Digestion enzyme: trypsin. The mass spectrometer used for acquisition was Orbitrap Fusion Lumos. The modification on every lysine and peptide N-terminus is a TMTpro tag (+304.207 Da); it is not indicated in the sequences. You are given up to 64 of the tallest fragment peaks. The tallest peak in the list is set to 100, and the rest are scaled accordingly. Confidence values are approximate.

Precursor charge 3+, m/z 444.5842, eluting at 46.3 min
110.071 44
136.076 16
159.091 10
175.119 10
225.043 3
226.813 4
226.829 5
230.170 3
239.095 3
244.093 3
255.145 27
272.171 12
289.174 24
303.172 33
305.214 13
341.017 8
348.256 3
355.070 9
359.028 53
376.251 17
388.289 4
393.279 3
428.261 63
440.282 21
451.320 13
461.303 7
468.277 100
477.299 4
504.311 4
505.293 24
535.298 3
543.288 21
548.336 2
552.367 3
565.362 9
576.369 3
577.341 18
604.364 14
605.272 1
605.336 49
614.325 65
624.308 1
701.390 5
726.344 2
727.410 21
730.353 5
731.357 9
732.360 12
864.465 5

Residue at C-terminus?
Arginine (R).

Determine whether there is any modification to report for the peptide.
No, none.

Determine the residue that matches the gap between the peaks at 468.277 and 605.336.
The distance between the peaks is 137.059, which fits the residue mass of histidine (H), 137.059.

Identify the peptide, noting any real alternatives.
YHIADGVPR [99%]

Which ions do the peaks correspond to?
468.277	b(1)
614.325	y(6)
428.261	y(4)
605.336	b(2)
110.071	imm(H)
303.172	b(2)^2+
255.145	y(2)-NH3
543.288	y(5)
440.282	a(1)
727.410	y(7)
577.341	a(2)
136.076	imm(Y)
305.214	intact tag
272.171	y(2)
175.119	y(1)
864.465	y(8)
244.093	internal ADG

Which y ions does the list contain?
y1, y2, y4, y5, y6, y7 and y8.